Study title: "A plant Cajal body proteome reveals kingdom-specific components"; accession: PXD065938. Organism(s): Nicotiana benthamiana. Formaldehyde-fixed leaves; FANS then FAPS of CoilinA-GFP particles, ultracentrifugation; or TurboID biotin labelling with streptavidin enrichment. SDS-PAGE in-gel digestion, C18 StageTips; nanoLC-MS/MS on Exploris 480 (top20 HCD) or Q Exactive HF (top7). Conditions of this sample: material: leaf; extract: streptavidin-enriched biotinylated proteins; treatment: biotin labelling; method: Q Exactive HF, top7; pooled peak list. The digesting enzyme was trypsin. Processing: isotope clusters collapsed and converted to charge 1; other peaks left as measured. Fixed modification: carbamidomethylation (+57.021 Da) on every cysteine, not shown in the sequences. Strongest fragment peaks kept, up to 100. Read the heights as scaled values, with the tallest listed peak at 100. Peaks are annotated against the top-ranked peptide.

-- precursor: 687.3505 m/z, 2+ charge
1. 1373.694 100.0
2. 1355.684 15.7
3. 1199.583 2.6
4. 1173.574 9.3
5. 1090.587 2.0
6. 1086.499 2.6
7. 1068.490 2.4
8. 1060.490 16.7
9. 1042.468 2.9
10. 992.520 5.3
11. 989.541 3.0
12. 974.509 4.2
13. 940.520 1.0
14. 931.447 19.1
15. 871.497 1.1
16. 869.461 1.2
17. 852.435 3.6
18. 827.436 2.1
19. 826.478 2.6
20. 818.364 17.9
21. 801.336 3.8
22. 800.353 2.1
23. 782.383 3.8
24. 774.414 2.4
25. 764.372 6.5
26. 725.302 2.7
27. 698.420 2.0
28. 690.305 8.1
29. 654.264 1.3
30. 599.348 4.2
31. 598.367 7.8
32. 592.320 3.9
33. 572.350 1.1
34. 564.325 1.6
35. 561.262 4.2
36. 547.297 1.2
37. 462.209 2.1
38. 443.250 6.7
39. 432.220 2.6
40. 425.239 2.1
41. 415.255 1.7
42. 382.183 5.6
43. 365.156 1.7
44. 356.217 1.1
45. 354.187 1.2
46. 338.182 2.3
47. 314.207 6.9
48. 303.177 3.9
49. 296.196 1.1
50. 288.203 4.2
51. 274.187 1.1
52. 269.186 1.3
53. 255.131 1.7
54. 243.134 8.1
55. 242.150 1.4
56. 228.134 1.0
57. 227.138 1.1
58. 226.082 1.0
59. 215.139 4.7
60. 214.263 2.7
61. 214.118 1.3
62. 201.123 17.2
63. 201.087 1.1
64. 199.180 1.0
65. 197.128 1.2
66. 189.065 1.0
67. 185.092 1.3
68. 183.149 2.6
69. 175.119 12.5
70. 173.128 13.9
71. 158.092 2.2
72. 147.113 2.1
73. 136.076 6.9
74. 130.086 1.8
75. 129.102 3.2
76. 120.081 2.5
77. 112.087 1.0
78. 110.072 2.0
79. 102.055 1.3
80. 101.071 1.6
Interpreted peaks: 175.119 = y1, 303.177 = y2, 432.220 = y3, 561.262 = y4, 690.305 = y5, 818.364 = y6, 931.447 = y7, 1060.490 = y8, 1173.574 = y9, 201.123 = b2, 314.207 = b3, 443.250 = b4, 1199.583 = b10, 158.092 = y1-NH3, 800.353 = y6-H2O, 801.336 = y6-NH3, 296.196 = b3-H2O, 425.239 = b4-H2O, 173.128 = a2, 415.255 = a4, 1373.694 = prec, 356.217 = int. LLE, 101.071 = imm. Q, 102.055 = imm. E, 112.087 = imm. R-NH3
Call: SLLEIQEEEQR 99%
Molecular formula: C57H96N16O23 | Monoisotopic mass: 1372.6834 Da | Share of listed intensity explained: 62% | Backbone bonds with an ion: 9 of 10 | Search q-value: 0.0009 | Residues whose order the peaks leave open: S1-L2